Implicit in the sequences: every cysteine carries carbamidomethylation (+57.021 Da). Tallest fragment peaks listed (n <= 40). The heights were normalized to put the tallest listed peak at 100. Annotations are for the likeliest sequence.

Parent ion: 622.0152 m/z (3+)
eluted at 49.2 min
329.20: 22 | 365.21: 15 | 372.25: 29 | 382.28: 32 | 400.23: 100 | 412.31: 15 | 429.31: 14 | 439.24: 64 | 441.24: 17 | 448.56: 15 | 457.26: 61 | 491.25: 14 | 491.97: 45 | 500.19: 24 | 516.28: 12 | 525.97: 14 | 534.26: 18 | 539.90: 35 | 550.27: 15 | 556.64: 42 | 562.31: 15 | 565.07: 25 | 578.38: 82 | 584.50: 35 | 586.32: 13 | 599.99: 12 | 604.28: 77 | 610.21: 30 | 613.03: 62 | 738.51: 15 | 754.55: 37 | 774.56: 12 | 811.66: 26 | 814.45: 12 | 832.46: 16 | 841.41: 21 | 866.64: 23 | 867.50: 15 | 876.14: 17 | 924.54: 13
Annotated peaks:
754.55 y7
841.41 y8 +S
876.14 y18 2+
584.50 y18 3+
811.66 b9
924.54 b10 +I
774.56 b16 2+
Suggested sequence: LGAN[Deamidated]GKVAVIVSNDHAGKL
Estimated confidence: leaning
Runners-up: n/a
Precursor neutral mass: 1863.024 Da

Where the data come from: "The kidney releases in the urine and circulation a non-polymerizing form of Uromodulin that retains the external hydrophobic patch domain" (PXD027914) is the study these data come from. The origin of the sample is Homo sapiens. Sample conditions: method: Orbitrap Fusion Lumos, chymotrypsin digest, CID. Proteolysis was carried out with chymotrypsin. Fragmentation = CID. Fragment masses are of low resolution, good to about 0.5 m/z.